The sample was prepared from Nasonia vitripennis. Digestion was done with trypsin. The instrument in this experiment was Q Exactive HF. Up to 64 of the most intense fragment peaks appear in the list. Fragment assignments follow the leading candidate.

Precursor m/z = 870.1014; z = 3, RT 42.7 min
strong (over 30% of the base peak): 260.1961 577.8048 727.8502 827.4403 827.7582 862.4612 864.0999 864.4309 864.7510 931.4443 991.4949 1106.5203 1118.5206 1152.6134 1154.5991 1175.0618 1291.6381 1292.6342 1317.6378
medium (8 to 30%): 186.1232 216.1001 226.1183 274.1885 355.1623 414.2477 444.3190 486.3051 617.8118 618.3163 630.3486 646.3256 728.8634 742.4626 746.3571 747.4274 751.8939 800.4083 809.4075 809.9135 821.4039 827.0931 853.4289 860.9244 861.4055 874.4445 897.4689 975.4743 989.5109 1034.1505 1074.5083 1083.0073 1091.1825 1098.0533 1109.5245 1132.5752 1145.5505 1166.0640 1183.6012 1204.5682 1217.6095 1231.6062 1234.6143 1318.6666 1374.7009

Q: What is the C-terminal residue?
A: K (lysine).

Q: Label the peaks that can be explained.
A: 186.1232 [GK internal], 260.1961 [y2], 414.2477 [b3], 444.3190 [y4], 577.8048 [b10^2], 617.8118 [y11^2], 618.3163 [y11^2+i], 646.3256 [y12^2], 727.8502 [y13^2], 747.4274 [y7], 751.8939 [b13^2], 800.4083 [b14-18^2], 809.4075 [b14^2], 809.9135 [b14^2+i], 827.0931 [y22^3], 862.4612 [y8], 864.0999 [precursor-18^3], 864.4309 [precursor-17^3], 931.4443 [b16^2], 991.4949 [y9], 1083.0073 [b19^2], 1106.5203 [y10], 1109.5245 [b20-18^2], 1118.5206 [b20^2], 1154.5991 [b10], 1166.0640 [b21-18^2], 1175.0618 [b21^2], 1217.6095 [y11-17], 1231.6062 [b22^2], 1234.6143 [y11], 1291.6381 [y12], 1292.6342 [y12+i], 1374.7009 [b12]

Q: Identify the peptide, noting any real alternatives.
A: {"EKRPIVMNADYGKDEDSSEALLK": "secure"}